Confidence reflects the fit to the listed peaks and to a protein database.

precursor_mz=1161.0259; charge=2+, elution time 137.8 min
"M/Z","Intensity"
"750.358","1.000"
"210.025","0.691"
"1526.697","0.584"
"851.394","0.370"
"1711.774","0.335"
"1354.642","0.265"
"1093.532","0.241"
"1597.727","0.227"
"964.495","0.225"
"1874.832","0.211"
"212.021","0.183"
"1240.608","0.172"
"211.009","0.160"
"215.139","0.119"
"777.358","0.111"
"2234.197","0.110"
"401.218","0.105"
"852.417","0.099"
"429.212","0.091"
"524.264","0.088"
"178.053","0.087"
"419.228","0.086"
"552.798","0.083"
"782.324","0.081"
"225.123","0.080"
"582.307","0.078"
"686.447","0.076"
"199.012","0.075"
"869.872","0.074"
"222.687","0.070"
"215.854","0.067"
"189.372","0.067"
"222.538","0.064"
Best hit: EIGFYNAGDNFELTPEAMFR (secure, 99%)
Modifications: none | Molecular formula: C105H149N25O33S | Precursor mass error: -4.2 ppm | Matched intensity: 59% | Order taken from the database: E1-F4, G8-D9, L13-T14, P15-E16, A17-R20
Ions assigned: 215.139 -> a2+; 225.123 -> b2-H2O+; 429.212 -> b4-H2O+; 524.264 -> y4+; 750.358 -> y6+; 777.358 -> b7-H2O+; 964.495 -> y8+; 1093.532 -> y9+; 1240.608 -> y10+; 1354.642 -> y11+; 1526.697 -> y13+; 1597.727 -> y14+; 1711.774 -> y15+; 1874.832 -> y16+

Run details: Species in the dataset: Leishmania tarentolae and Trypanosoma cruzi cruzi. The protease used was trypsin. The spectra were recorded on Q Exactive.